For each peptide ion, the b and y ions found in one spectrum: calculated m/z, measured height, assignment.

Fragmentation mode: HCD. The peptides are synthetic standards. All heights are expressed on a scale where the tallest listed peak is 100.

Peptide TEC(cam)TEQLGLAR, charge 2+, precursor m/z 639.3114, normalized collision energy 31
175.1190 18 y1; 231.0975 82 b2; 246.1561 25 y2; 359.2401 13 y3; 391.1282 28 b3; 416.2616 76 y4; 492.1759 5 b4; 524.2662 100 y9²⁺; 529.3456 40 y5; 588.7875 10 y10²⁺
657.4042 46 y6; 786.4468 48 y7; 862.3611 9 b7; 887.4945 70 y8; 1047.5251 100 y9

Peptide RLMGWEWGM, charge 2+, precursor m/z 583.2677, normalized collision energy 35
150.0583 39 y1; 207.0798 33 y2; 270.1924 4 b2; 322.6705 1 b5²⁺; 393.1591 4 y3; 401.2329 7 b3; 458.2544 10 b4; 480.2314 1 b7²⁺; 508.7422 2 b8²⁺; 644.3337 22 b5
773.3763 100 b6; 959.4556 14 b7; 1016.4771 12 b8

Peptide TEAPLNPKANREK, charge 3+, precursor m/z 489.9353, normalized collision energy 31
147.1128 1 y1; 231.0975 47 b2; 276.1554 1 y2; 302.1347 6 b3; 373.2194 1 y6²⁺; 399.1874 1 b4; 421.7458 6 y7²⁺; 432.2565 1 y3; 461.7533 1 b9²⁺; 478.7672 11 y8²⁺
535.3093 6 y9²⁺; 546.2994 3 y4; 583.8356 63 y10²⁺; 617.3365 5 y5; 619.3542 100 y11²⁺; 626.3144 1 b6; 683.8755 12 y12²⁺; 745.4315 1 y6; 842.4843 13 y7; 956.5272 3 y8
1069.6113 1 y9; 1166.6641 1 y10

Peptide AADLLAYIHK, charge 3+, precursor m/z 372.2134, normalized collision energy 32
143.0815 34 b2; 147.1128 12 y1; 199.1315 1 y3²⁺; 258.1085 46 b3; 280.6632 3 y4²⁺; 284.1717 100 y2; 316.1818 2 y5²⁺; 371.1925 10 b4; 372.7238 5 y6²⁺; 397.2558 25 y3
429.2658 1 y7²⁺; 484.2766 3 b5; 486.7793 1 y8²⁺; 555.3137 1 b6; 560.3191 30 y4; 631.3562 61 y5; 744.4403 32 y6; 857.5244 3 y7; 972.5513 1 y8

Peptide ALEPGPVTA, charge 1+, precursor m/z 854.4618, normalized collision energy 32
185.1284 5 b2; 191.1026 3 y2; 290.1711 1 y3; 314.1711 2 b3; 387.2238 20 y4; 411.2238 1 b4; 444.2453 6 y5; 468.2453 1 b5; 541.2980 100 y6; 565.2980 1 b6
664.3665 3 b7; 670.3406 2 y7; 765.4141 1 b8

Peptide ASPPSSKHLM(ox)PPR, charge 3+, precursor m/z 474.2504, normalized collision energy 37
159.0764 17 b2; 175.1190 36 y1; 272.1717 7 y2; 369.2245 67 y3; 383.7051 26 y6²⁺; 447.7525 8 y7²⁺; 491.2686 15 y8²⁺; 516.2599 25 y4; 534.7845 36 y9²⁺; 583.3110 100 y10²⁺
629.3439 40 y5; 631.8373 17 y11²⁺; 766.4028 46 y6; 894.4978 4 y7; 981.5298 2 y8; 1068.5619 2 y9; 1165.6146 2 y10

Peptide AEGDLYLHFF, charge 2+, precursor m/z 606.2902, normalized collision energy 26
166.0863 20 y1; 201.0870 57 b2; 258.1085 7 b3; 313.1547 11 y2; 373.1354 14 b4; 450.2136 22 y3; 450.2165 22 b8²⁺; 486.2195 7 b5; 506.2504 1 y8²⁺; 523.7507 2 b9²⁺
563.2977 19 y4; 570.7717 4 y9²⁺; 649.2828 4 b6; 726.3610 35 y5; 762.3668 2 b7; 839.4450 18 y6; 899.4258 6 b8; 954.4720 9 y7; 1011.4935 100 y8; 1046.4941 5 b9
1140.5360 4 y9

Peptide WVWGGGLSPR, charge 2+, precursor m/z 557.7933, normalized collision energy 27
175.1190 1 y1; 272.1717 2 y2; 286.1550 26 b2; 359.2037 3 y3; 415.2194 8 y8²⁺; 464.7536 1 y9²⁺; 472.2343 3 b3; 472.2878 1 y4; 529.2558 1 b4; 529.3093 2 y5
586.3307 9 y6; 643.3522 33 y7; 756.3828 1 b7; 829.4315 100 y8; 928.4999 7 y9

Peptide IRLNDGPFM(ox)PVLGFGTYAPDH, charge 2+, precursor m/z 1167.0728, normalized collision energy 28
156.0768 47 y1; 270.1924 3 b2; 271.1037 11 y2; 368.1565 100 y3; 439.1936 26 y4; 497.3195 3 b4; 602.2569 7 y5; 612.3464 58 b5; 628.8264 1 b11²⁺; 669.3679 3 b6
703.3046 2 y6; 713.8792 1 b13²⁺; 760.3260 9 y7; 815.9241 1 b15²⁺; 866.4480 1 b16²⁺; 907.3945 4 y8; 913.4890 4 b8; 964.4159 11 y9; 1060.5244 12 b9; 1077.5000 6 y10
1089.5381 1 b20²⁺; 1157.5771 1 b10; 1256.6456 5 b11; 1273.6212 7 y12; 1369.7296 6 b12; 1426.7511 2 b13; 1573.8196 2 b14; 1664.7777 2 y15; 1721.7992 4 y16; 1894.9520 2 b17
1965.9891 7 b18

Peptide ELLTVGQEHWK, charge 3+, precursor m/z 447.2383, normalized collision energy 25
147.1128 4 y1; 243.1339 9 b2; 333.1921 10 y2; 356.2180 1 b3; 364.1797 1 y5²⁺; 392.6905 61 y6²⁺; 442.2247 72 y7²⁺; 470.2510 4 y3; 492.7485 100 y8²⁺; 549.2905 55 y9²⁺
599.2936 7 y4; 605.8326 2 y10²⁺; 727.3522 3 y5; 784.3737 51 y6; 883.4421 10 y7; 984.4897 2 y8